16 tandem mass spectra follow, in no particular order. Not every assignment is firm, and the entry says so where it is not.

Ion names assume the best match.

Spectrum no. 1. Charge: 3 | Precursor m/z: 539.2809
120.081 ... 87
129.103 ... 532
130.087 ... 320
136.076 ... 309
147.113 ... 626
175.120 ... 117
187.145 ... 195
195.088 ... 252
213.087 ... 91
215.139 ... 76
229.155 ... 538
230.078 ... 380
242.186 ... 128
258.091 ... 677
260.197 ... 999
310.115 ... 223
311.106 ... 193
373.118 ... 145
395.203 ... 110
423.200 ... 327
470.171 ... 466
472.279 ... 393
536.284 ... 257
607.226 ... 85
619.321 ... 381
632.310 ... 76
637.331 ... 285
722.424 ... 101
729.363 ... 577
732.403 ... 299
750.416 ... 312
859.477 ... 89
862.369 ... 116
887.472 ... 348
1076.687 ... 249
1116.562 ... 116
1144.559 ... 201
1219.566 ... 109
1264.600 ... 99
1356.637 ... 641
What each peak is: 147.113 -> y1 +K, 260.197 -> y2 +I, 472.279 -> y4 +PD, 632.310 -> y5 +C(cam), 729.363 -> y6 +P, 195.088 -> b2 +HG, 310.115 -> b3 +D, 423.200 -> b4 +I, 536.284 -> b5 +I, 637.331 -> b6 +T, 750.416 -> b7 +I, 887.472 -> b8 +H, 1144.559 -> b10 +PC(cam), 1356.637 -> b12 +PD, 129.103 -> y1-H2O, 130.087 -> y1-NH3, 242.186 -> y2-H2O, 619.321 -> b6-H2O, 732.403 -> b7-H2O, 395.203 -> a4, 722.424 -> a7, 859.477 -> a8, 1116.562 -> a10, 187.145 -> internal-IT-CO, 213.087 -> internal-PD, 215.139 -> internal-IT, 258.091 -> internal-PC(cam), 373.118 -> internal-C(cam)PD, 470.171 -> internal-PC(cam)PD
Peptide call: HGDIITIHPC(cam)PDIK - 99%
Elemental formula: C71H114N20O21S
Backbone bonds with an ion: 11 of 13

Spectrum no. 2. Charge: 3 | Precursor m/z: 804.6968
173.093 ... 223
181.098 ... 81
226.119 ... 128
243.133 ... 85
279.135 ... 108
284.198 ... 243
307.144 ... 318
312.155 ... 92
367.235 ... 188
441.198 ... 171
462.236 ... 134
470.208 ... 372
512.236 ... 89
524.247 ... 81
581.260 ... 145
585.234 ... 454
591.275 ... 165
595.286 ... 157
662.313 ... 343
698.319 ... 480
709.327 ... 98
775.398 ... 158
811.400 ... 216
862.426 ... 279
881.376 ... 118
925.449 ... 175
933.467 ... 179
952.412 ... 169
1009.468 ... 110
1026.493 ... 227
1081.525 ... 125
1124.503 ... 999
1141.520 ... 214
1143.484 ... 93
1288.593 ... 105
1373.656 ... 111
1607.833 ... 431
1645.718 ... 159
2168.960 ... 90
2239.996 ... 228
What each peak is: 307.144 -> y2 +C(cam)K, 470.208 -> y3 +Y, 585.234 -> y4 +D, 698.319 -> y5 +L, 811.400 -> y6 +L, 925.449 -> y7 +N, 1026.493 -> y8 +T, 1141.520 -> y9 +D, 1288.593 -> y10 +F, 1645.718 -> y14, 2168.960 -> y19, 2239.996 -> y20 +A, 173.093 -> b2 +AT, 1009.468 -> b11, 1124.503 -> b12 +D, 226.119 -> b3-H2O
Peptide call: ATAGDTHLGGQDFDTNLLDYC(cam)K - 99%
Elemental formula: C102H154N28O38S
Backbone bonds with an ion: 13 of 21

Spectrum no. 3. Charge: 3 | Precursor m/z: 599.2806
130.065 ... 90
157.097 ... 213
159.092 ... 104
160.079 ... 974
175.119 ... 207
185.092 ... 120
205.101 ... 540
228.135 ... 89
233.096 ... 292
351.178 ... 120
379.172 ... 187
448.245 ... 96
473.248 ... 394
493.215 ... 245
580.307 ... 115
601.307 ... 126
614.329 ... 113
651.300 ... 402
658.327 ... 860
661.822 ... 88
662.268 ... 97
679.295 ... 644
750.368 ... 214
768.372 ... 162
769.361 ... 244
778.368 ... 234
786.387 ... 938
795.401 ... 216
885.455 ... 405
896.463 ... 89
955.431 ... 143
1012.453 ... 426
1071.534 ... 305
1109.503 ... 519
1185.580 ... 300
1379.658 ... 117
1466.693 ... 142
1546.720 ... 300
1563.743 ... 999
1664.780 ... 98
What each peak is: 175.119 -> y1 +R, 473.248 -> y5, 601.307 -> y6 +Q, 658.327 -> y7 +G, 786.387 -> y8 +Q, 885.455 -> y9 +V, 1071.534 -> y10 +W, 1185.580 -> y11 +N, 661.822 -> y12 2+ +H, 1379.658 -> y13 +G, 1466.693 -> y14 +S, 1563.743 -> y15 +P, 1664.780 -> y16 +T, 233.096 -> b2 +MT, 768.372 -> y8-H2O, 769.361 -> y8-NH3, 1546.720 -> y15-NH3, 205.101 -> a2, 157.097 -> internal-PS-CO, 185.092 -> internal-PS, 228.135 -> internal-VQ, 379.172 -> internal-PSGH, 493.215 -> internal-PSGHN, 679.295 -> internal-PSGHNW, 159.092 -> imm(W)
Peptide call: MTPSGHNWVQGQGSGPR - 99%
Elemental formula: C75H114N26O24S
Backbone bonds with an ion: 13 of 16

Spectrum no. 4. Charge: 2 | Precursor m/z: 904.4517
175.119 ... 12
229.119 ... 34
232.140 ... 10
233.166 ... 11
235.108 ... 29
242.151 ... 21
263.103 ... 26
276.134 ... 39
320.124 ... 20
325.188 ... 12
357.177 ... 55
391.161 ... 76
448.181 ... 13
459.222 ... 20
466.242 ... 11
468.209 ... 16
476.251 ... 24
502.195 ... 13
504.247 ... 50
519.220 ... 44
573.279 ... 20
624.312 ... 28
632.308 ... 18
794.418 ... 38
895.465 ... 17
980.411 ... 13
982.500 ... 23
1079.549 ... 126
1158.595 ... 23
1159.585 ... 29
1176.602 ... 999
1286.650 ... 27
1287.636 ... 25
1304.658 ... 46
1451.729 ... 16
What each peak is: 175.119 -> y1 +R, 232.140 -> y2 +G, 466.242 -> y4 +YA, 624.312 -> y6 +GT, 794.418 -> y8 +GL, 895.465 -> y9 +T, 982.500 -> y10 +S, 1079.549 -> y11 +P, 1176.602 -> y12 +P, 1304.658 -> y13 +Q, 1451.729 -> y14 +F, 242.151 -> b3 +GAI, 357.177 -> b4 +D, 504.247 -> b5 +F, 632.308 -> b6 +Q, 1158.595 -> y12-H2O, 1159.585 -> y12-NH3, 1286.650 -> y13-H2O, 1287.636 -> y13-NH3, 476.251 -> a5, 229.119 -> internal-ID, 235.108 -> internal-YA, 263.103 -> internal-DF, 276.134 -> internal-FQ, 391.161 -> internal-DFQ
Peptide call: GAIDFQPPSTGLGTYAGR - 99%
Elemental formula: C80H122N22O26
Backbone bonds with an ion: 12 of 17

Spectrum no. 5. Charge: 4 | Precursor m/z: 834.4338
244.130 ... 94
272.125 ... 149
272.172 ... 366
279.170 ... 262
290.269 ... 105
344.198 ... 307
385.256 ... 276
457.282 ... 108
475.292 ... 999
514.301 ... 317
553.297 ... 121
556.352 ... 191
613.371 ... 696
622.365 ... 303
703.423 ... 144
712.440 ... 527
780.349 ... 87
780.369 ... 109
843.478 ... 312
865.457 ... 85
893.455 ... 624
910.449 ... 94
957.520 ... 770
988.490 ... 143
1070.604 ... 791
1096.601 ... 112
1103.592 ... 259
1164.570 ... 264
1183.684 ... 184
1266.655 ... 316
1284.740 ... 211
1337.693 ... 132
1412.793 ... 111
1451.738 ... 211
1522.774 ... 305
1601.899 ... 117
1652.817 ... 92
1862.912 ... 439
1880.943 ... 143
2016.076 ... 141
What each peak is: 272.172 -> y2 +PR, 385.256 -> y3 +I, 514.301 -> y4 +E, 613.371 -> y5 +V, 712.440 -> y6 +V, 843.478 -> y7 +M, 957.520 -> y8 +N, 1070.604 -> y9 +L, 1183.684 -> y10 +I, 1284.740 -> y11 +T, 1412.793 -> y12 +Q, 272.125 -> b3 +DGV, 1164.570 -> b11, 244.130 -> a3
Peptide call: DGVPVSPFHDIPLYANAEQTILNMVVEIPR - 90%
Elemental formula: C151H236N38O45S
Backbone bonds with an ion: 13 of 29

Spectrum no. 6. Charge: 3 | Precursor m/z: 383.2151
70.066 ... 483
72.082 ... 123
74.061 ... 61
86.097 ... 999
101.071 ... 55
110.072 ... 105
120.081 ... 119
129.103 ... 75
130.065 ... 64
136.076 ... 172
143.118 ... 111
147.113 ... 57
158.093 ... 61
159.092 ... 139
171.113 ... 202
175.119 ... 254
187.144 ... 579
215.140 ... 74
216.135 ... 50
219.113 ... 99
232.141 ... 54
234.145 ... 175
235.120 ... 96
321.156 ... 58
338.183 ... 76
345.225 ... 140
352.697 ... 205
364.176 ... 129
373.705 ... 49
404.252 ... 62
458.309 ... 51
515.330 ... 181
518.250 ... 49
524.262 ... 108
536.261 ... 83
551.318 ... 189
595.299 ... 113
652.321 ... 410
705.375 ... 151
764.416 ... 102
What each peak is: 175.119 -> y1 +R, 345.225 -> y3 +AV, 458.309 -> y4 +I, 515.330 -> y5 +G, 235.120 -> b2 +HP, 536.261 -> b5 +FPG, 158.093 -> y1-NH3, 364.176 -> b3-H2O, 518.250 -> b5-H2O, 143.118 -> internal-GI-CO, 171.113 -> internal-GI, 70.066 -> imm(P), 72.082 -> imm(V), 86.097 -> imm(L/I), 110.072 -> imm(H), 120.081 -> imm(F)
Peptide call: HPFPGPGIAVR - 99%
Elemental formula: C54H82N16O12
Backbone bonds with an ion: 6 of 10

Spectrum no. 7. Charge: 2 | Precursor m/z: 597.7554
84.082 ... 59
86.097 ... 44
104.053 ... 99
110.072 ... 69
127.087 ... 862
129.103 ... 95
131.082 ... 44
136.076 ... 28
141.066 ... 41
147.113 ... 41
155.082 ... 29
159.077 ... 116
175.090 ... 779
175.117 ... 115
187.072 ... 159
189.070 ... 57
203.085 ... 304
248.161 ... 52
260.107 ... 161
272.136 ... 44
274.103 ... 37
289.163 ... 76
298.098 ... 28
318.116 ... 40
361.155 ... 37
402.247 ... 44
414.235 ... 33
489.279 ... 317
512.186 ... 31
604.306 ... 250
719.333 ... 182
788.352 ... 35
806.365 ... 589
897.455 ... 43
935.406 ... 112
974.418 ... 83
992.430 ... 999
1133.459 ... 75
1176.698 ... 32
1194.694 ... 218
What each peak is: 175.117 -> y1 +R, 289.163 -> y2 +N, 402.247 -> y3 +L, 489.279 -> y4 +S, 604.306 -> y5 +D, 719.333 -> y6 +D, 806.365 -> y7 +S, 935.406 -> y8 +E, 992.430 -> y9 +G, 203.085 -> b2 +AM, 260.107 -> b3 +G, 272.136 -> y2-NH3, 788.352 -> y7-H2O, 974.418 -> y9-H2O, 175.090 -> a2, 159.077 -> internal-GE-CO, 187.072 -> internal-GE, 189.070 -> internal-MG, 274.103 -> internal-GES, 86.097 -> imm(L/I), 104.053 -> imm(M)
Peptide call: AMGESDDSLNR - 99%
Elemental formula: C45H75N15O21S
Backbone bonds with an ion: 9 of 10

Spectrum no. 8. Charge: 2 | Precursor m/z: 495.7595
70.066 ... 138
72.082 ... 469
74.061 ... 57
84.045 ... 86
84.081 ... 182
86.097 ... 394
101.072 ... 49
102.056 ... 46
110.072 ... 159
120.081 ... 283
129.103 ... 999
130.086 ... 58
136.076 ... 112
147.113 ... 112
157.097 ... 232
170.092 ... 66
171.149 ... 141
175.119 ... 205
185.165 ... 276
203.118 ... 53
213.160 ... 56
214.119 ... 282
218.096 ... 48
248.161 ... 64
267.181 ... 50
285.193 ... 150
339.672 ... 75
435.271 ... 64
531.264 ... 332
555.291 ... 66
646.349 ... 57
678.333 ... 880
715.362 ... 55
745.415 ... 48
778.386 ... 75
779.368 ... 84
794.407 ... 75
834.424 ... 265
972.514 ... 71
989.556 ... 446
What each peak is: 175.119 -> y1 +R, 531.264 -> y5, 678.333 -> y6 +F, 339.672 -> y6 2+, 834.424 -> y8 +GV, 157.097 -> b2 +GV, 214.119 -> b3 +G, 129.103 -> a2, 72.082 -> imm(V), 120.081 -> imm(F)
Peptide call: GVGVFGNNAR - 99%
Elemental formula: C42H67N15O13
Backbone bonds with an ion: 5 of 9

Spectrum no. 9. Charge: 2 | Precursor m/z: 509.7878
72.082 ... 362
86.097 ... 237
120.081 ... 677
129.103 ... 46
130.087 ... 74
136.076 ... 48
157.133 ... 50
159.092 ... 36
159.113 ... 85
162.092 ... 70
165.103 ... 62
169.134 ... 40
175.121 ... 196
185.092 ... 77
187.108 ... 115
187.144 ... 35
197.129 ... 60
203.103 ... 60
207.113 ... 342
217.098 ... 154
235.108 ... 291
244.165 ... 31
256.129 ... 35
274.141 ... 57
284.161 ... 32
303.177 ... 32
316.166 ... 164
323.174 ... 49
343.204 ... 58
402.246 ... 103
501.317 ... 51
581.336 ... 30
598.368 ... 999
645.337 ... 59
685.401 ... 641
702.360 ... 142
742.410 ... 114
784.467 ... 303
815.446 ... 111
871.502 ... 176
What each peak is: 175.121 -> y1 +R, 303.177 -> y2 +Q, 402.246 -> y3 +V, 501.317 -> y4 +V, 598.368 -> y5 +P, 685.401 -> y6 +S, 343.204 -> y6 2+, 784.467 -> y7 +V, 871.502 -> y8 +S, 235.108 -> b2 +FS, 581.336 -> y5-NH3, 217.098 -> b2-H2O, 316.166 -> b3-H2O, 207.113 -> a2, 159.113 -> internal-SV-CO, 169.134 -> internal-PV-CO, 185.092 -> internal-SP, 187.108 -> internal-SV, 197.129 -> internal-PV, 256.129 -> internal-SVS-H2O, 274.141 -> internal-SVS, 284.161 -> internal-VSP, 72.082 -> imm(V), 120.081 -> imm(F)
Peptide call: FSVSPVVQR - 99%
Elemental formula: C46H75N13O13
Backbone bonds with an ion: 8 of 8

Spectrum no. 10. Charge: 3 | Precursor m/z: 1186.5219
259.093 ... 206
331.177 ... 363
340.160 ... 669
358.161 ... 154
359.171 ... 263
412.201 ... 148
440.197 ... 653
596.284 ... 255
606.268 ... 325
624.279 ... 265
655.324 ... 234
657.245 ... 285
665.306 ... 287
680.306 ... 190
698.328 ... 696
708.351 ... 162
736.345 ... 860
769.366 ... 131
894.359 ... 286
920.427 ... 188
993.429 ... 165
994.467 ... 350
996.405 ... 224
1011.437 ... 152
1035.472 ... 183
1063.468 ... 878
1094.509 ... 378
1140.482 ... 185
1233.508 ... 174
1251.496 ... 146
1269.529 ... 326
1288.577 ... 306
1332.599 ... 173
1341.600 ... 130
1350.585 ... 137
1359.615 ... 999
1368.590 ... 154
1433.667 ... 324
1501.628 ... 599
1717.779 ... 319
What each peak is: 1501.628 -> y15, 624.279 -> b7, 1063.468 -> b12, 1288.577 -> b15 +PGA, 1359.615 -> b16 +A, 1717.779 -> b20, 606.268 -> b7-H2O, 1341.600 -> b16-H2O, 596.284 -> a7, 1035.472 -> a12, 340.160 -> internal-PGGQ, 358.161 -> internal-VEE, 359.171 -> internal-PGGF, 440.197 -> internal-PPGGM
Peptide call: FYGAGGAPPGGMPGAAPGGFPGGQPGADSNDGPTVEEVD - 60%

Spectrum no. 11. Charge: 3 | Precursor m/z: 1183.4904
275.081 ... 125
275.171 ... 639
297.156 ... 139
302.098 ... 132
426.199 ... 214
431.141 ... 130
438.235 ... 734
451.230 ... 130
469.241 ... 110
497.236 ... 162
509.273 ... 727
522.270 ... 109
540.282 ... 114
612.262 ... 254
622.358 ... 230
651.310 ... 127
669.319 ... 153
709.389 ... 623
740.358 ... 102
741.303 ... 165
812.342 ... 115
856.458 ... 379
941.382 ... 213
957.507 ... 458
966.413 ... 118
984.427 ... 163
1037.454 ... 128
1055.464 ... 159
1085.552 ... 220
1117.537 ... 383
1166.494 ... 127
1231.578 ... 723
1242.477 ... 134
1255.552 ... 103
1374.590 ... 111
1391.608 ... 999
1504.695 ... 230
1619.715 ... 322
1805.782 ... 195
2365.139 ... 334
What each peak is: 275.171 -> y3 +GAK, 438.235 -> y4 +Y, 509.273 -> y5 +A, 622.358 -> y6 +L, 709.389 -> y7 +S, 856.458 -> y8 +F, 957.507 -> y9 +T, 1117.537 -> y10 +C(cam), 1231.578 -> y11 +N, 1391.608 -> y12 +C(cam), 1504.695 -> y13 +L, 1619.715 -> y14 +D, 1805.782 -> y16 +GE, 469.241 -> b6, 540.282 -> b7 +A, 669.319 -> b8 +E, 740.358 -> b9 +A, 984.427 -> b11 +DE, 1055.464 -> b12 +A, 1255.552 -> b14 +EA, 1374.590 -> y12-NH3, 451.230 -> b6-H2O, 522.270 -> b7-H2O, 651.310 -> b8-H2O, 966.413 -> b11-H2O, 1037.454 -> b12-H2O, 1166.494 -> b13-H2O, 275.081 -> internal-C(cam)N, 297.156 -> internal-PGAA, 302.098 -> internal-ADD, 426.199 -> internal-PGAAE, 431.141 -> internal-EADD, 497.236 -> internal-PGAAEA
Peptide call: AATPGAAEADEAEADDEEGEDLC(cam)NC(cam)TFSLAYGAK - 99%
Elemental formula: C145H218N38O62S2
Backbone bonds with an ion: 20 of 33

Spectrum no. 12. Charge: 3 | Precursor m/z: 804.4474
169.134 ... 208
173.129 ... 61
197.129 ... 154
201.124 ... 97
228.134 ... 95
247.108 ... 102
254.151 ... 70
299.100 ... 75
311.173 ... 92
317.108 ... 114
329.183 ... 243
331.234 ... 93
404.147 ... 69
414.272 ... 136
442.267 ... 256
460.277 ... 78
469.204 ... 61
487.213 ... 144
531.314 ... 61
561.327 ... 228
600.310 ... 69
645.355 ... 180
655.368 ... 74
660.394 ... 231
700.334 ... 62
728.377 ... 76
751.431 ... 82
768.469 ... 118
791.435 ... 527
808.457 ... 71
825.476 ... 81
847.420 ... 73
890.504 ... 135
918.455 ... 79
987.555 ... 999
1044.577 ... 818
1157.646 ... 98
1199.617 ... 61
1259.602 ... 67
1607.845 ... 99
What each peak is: 331.234 -> y3 +ALK, 460.277 -> y4 +E, 561.327 -> y5 +T, 660.394 -> y6 +V, 791.435 -> y7 +M, 890.504 -> y8 +V, 987.555 -> y9 +P, 1044.577 -> y10 +G, 329.183 -> b3 +LTN, 442.267 -> b4 +I, 768.469 -> b7 +INV, 728.377 -> y15-H2O 2+, 197.129 -> b2-H2O, 311.173 -> b3-H2O, 751.431 -> b7-NH3, 808.457 -> b8-NH3, 414.272 -> a4, 173.129 -> internal-VT-CO, 201.124 -> internal-VT, 228.134 -> internal-NI, 254.151 -> internal-GPV, 317.108 -> internal-GGSD
Peptide call: LTNIINVGIGGSDLGPVMVTEALK - 99%
Elemental formula: C106H183N27O34S
Backbone bonds with an ion: 11 of 23

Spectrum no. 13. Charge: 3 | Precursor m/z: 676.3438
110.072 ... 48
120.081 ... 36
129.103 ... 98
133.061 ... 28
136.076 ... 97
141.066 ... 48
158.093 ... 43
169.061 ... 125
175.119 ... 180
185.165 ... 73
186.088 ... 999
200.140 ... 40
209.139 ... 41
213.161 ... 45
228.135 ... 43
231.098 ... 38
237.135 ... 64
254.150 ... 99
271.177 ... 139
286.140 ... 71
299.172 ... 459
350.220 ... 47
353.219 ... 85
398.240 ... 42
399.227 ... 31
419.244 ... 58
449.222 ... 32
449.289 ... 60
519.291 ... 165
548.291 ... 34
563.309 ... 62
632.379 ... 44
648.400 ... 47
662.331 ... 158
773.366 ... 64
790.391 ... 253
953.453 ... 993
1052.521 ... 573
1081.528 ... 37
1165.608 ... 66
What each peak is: 175.119 -> y1 +R, 519.291 -> y5, 632.379 -> y6 +I, 237.135 -> b2 +HV, 350.220 -> b3 +I, 449.289 -> b4 +V, 158.093 -> y1-NH3, 209.139 -> a2, 110.072 -> imm(H)
Peptide call: HVIVIGGGDTGNDC(cam)IGTSVR - 90%
Elemental formula: C83H139N27O30S
Backbone bonds with an ion: 6 of 19

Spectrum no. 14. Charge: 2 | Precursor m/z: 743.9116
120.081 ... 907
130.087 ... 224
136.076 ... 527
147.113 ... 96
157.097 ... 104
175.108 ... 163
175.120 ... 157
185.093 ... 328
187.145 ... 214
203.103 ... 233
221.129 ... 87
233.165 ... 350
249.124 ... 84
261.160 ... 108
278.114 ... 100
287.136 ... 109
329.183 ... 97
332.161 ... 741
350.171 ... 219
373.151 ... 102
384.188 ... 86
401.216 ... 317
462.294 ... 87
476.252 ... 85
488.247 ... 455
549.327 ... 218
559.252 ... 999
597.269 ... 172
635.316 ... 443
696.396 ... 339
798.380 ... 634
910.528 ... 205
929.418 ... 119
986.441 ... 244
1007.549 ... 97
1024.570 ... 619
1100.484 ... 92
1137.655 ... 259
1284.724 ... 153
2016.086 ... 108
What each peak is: 147.113 -> y1 +K, 462.294 -> y4 +TTI, 549.327 -> y5 +S, 696.396 -> y6 +F, 910.528 -> y8 +TL, 1024.570 -> y9 +N, 1137.655 -> y10 +I, 1284.724 -> y11 +F, 203.103 -> b2 +TT, 350.171 -> b3 +F, 130.087 -> y1-NH3, 1007.549 -> y9-NH3, 185.093 -> b2-H2O, 332.161 -> b3-H2O, 175.108 -> a2, 221.129 -> internal-TF-CO, 233.165 -> internal-FI-CO, 249.124 -> internal-TF, 261.160 -> internal-FI, 329.183 -> internal-INT, 476.252 -> internal-TFIN, 120.081 -> imm(F)
Peptide call: TTFINTLFSTTIK - 99%
Elemental formula: C69H111N15O21
Backbone bonds with an ion: 8 of 12

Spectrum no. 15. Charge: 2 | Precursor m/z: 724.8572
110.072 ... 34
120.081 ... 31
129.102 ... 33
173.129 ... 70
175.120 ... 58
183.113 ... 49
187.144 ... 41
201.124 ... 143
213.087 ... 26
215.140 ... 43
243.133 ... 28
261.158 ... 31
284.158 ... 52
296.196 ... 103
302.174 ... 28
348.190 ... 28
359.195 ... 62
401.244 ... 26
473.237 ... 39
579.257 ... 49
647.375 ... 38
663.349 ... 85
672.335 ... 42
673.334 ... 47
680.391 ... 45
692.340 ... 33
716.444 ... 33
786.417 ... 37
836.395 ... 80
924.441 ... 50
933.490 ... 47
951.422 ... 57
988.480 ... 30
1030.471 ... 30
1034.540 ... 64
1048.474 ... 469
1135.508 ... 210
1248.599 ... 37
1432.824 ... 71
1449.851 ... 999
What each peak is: 175.120 -> y1 +R, 663.349 -> y5, 215.140 -> b2 +IT, 302.174 -> b3 +S, 284.158 -> b3-H2O, 187.144 -> a2, 110.072 -> imm(H), 120.081 -> imm(F)
Peptide call: ITSFEAHPDYIR - 90%
Elemental formula: C66H97N17O20
Backbone bonds with an ion: 4 of 11

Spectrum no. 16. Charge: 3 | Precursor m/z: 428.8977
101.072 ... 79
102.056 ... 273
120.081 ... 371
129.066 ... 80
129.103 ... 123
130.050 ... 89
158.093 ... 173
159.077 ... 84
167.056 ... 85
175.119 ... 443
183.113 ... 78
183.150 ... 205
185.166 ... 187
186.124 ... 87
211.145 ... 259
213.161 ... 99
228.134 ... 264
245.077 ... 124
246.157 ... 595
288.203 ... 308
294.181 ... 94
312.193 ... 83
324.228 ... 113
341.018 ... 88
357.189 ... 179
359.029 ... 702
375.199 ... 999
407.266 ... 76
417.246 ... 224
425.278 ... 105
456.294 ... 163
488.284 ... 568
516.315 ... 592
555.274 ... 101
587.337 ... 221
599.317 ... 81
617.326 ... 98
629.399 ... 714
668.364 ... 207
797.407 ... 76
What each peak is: 175.119 -> y1 +R, 246.157 -> y2 +A, 375.199 -> y3 +E, 488.284 -> y4 +I, 617.326 -> y5 +E, 211.145 -> b2 +LP, 324.228 -> b3 +L, 425.278 -> b4 +T, 668.364 -> b6 +QD, 797.407 -> b7 +E, 158.093 -> y1-NH3, 357.189 -> y3-H2O, 599.317 -> y5-H2O, 407.266 -> b4-H2O, 183.150 -> a2, 245.077 -> internal-DE, 294.181 -> internal-PLT-H2O, 312.193 -> internal-PLT, 101.072 -> imm(Q), 102.056 -> imm(E)
Peptide call: LPLTQDEIEAR - 99%
Elemental formula: C55H93N15O20
Backbone bonds with an ion: 8 of 10

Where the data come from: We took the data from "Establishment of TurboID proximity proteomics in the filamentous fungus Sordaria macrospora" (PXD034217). Origin (species): Sordaria macrospora. Digest: trypsin. Spectrometer: Q Exactive HF. Fragments with a clear isotope pattern were recalculated as singly charged ions.